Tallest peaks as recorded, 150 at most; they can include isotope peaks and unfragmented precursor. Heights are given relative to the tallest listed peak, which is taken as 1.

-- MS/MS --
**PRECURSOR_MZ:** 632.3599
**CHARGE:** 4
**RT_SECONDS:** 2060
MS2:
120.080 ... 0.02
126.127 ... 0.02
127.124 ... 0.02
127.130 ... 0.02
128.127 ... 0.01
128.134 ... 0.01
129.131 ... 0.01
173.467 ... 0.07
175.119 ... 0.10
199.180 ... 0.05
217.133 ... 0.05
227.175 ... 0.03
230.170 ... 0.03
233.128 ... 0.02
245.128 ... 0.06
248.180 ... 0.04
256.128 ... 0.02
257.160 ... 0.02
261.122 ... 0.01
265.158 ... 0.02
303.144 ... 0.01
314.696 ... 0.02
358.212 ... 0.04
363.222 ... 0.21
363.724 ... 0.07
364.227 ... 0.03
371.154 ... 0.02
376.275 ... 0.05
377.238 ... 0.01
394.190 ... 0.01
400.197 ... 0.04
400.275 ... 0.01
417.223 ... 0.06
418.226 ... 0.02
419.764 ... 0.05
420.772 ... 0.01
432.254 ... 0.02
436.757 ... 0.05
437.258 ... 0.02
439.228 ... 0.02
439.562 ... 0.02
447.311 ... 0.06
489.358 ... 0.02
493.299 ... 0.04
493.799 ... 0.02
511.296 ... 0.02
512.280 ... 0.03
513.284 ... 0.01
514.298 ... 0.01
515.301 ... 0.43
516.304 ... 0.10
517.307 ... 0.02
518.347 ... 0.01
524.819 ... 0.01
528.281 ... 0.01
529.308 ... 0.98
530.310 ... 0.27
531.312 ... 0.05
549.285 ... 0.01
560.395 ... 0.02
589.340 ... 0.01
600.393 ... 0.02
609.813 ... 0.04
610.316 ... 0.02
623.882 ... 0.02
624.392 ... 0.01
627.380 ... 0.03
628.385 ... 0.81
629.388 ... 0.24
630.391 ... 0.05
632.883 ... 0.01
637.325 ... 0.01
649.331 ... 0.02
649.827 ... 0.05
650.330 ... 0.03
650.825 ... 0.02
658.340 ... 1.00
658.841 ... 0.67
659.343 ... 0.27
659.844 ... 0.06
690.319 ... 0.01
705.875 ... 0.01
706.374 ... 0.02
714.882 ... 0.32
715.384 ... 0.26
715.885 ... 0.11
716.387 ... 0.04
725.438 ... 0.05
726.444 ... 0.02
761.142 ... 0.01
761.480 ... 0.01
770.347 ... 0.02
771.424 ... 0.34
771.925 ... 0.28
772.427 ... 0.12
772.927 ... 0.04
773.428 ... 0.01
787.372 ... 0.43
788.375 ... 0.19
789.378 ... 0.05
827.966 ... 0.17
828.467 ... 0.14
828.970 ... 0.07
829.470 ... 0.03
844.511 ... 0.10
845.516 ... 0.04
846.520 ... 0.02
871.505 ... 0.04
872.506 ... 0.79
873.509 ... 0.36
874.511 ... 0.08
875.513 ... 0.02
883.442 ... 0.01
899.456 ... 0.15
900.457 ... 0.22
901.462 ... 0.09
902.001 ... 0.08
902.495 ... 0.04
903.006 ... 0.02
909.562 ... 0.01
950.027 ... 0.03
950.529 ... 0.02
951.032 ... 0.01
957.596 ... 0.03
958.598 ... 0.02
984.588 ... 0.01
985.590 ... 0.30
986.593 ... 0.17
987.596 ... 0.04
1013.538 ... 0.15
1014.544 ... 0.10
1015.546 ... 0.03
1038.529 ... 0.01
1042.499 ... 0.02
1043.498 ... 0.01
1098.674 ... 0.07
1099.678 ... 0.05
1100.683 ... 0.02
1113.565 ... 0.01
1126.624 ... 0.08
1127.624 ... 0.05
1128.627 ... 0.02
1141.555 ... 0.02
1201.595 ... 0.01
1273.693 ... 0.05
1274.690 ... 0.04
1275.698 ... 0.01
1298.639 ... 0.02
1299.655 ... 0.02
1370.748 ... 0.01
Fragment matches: y1 +R 175.12, y4 +SAV 432.25, y5 +P 529.31, y5^2 265.16, y9 899.46, y10^2 +R 528.28, y11^2 +Y 609.81, y12^2 +P 658.34, y12^3 439.23, y13^2 +L 714.88, y14^2 +L 771.42, y15^2 +L 827.97, y17^2 +PF 950.03, b2 +(tmt)-GL 400.28, b3 +D 515.30, b4 +L 628.39, b5 +P 725.44, b6 +F 872.51, b7 +L 985.59, b8 +L 1098.67, y2-NH3 257.16, y5-H2O 511.30, y5-NH3 512.28, y10-NH3 1038.53, y11-NH3 1201.60, y12-NH3 1298.64, y12-H2O^2 649.33, y12-NH3^2 649.83, y13-H2O^2 705.88, y13-NH3^2 706.37, a4 600.39, a6 844.51, a7 957.60, int(LL-CO) 199.18, int(PF-CO) 217.13, int(LL) 227.18, int(PY-CO) 233.13, int(PF) 245.13, int(PAS) 256.13, int(PY) 261.12, int(LPF) 358.21, int(PASD) 371.15, int(PYR) 417.22, int(LPYR) 530.31, imm(F) 120.08, tag ion 230.17, tag reporter 126.13, tag reporter 127.12, tag reporter 127.13, tag reporter 128.13, tag reporter 128.13, tag reporter 129.13, int(PYR)+i 418.23, y12^3+i 439.56, y5-NH3+i 513.28, b3+i 516.30, b3+2i 517.31, int(LPYR)+i 531.31, y11^2+i 610.32, b4+i 629.39, b4+2i 630.39, y12-NH3^2+i 650.33, y12^2+i 658.84, y12^2+2i 659.34, y12^2+3i 659.84, y13^2+i 715.38, y13^2+2i 715.89, y13^2+3i 716.39, b5+i 726.44, y14^2+i 771.93, y14^2+2i 772.43, y14^2+3i 772.93, y15^2+i 828.47, y15^2+2i 828.97, y15^2+3i 829.47, a6+i 845.52, a6+2i 846.52, b6+i 873.51, b6+2i 874.51, b6+3i 875.51, y17^2+i 950.53, y17^2+2i 951.03, a7+i 958.60, b7+i 986.59, b7+2i 987.60, b8+i 1099.68, b8+2i 1100.68
Best candidate: (tmt)-GLDLPFLLLPYRPASDPSAVR (prob. 99%)
PTMs: a TMT 6/10/11-plex tag on the N-terminus
Molecular formula: C115[13C]4H189N28[15N]O31
Precursor mass error: -4.1 ppm
Matched intensity: 78%
Bond coverage: 14 of 20
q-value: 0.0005
From protein: Meiotically up-regulated protein Msb1/Mug8 domain-containing protein (CTHT_0057410, G0SCJ0)

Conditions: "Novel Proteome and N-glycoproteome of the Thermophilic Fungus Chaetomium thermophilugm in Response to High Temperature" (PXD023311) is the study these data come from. Sample species: Thermochaetoides thermophila. Sample conditions: strain: CGMCC 3.17990; material: mycelium; medium: CCM medium; time: 3 days growth; temperature: 30, 50 and 55 °C mixed in one TMT set; fraction: 16. Proteolysis: trypsin. For these measurements the instrument was Q Exactive Plus and fragmentation was done by HCD.